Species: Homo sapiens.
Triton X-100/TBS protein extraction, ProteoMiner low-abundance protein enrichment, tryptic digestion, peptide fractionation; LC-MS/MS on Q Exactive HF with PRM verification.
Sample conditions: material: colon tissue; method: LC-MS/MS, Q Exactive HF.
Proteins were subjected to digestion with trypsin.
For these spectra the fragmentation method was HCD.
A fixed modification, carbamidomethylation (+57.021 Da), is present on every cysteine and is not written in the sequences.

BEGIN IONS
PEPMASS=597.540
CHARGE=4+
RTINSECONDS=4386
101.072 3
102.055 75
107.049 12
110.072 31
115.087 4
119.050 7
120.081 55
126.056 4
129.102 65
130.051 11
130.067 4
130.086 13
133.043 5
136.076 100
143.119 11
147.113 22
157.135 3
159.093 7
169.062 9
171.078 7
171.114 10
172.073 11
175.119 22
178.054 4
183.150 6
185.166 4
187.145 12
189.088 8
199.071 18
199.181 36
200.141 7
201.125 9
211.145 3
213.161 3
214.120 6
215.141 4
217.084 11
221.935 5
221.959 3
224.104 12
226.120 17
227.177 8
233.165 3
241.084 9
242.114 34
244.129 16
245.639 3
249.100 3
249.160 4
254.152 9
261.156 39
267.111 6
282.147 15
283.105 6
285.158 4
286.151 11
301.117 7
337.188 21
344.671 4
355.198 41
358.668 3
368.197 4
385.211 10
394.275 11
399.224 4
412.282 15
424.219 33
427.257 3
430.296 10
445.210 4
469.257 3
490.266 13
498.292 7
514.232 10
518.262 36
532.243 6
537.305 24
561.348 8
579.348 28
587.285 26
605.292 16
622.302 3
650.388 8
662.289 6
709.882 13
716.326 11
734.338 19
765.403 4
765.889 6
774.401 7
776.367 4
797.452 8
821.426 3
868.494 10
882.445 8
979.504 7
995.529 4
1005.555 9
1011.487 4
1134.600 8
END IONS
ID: (+42.01)-M(+15.99)ASIYSEEGNIEHAFILYNK (0.90)
Modifications: acetylation on the N-terminus and oxidation on M1
Elemental formula: C107H159N25O35S
Calculated monoisotopic mass: 2386.1151 Da
Matched intensity: 44%
Backbone bonds with an ion: 12 of 19
Source protein: STAM-binding protein (STAMBP, O95630)
Stretches of unproven order: M1-Y5, S6-E7, G9-I11
Matched peaks: y1 147.113, y2 261.156, y3 424.219, y4 537.305, y5 650.388, y6 797.452, y6 2+ 399.224, y7 868.494, y8 1005.555, y9 1134.600, y12 2+ 709.882, y13 2+ 774.401, y15 2+ 882.445, y1-H2O 129.102, y1-NH3 130.086, y2-NH3 244.129, y13-H2O 2+ 765.403, y13-NH3 2+ 765.889, y17-H2O 2+ 1011.487, internal-EGN-H2O 283.105, internal-GNI 285.158, internal-EGN 301.117, internal-HAFI 469.257, E immonium 102.055, H immonium 110.072, F immonium 120.081, Y immonium 136.076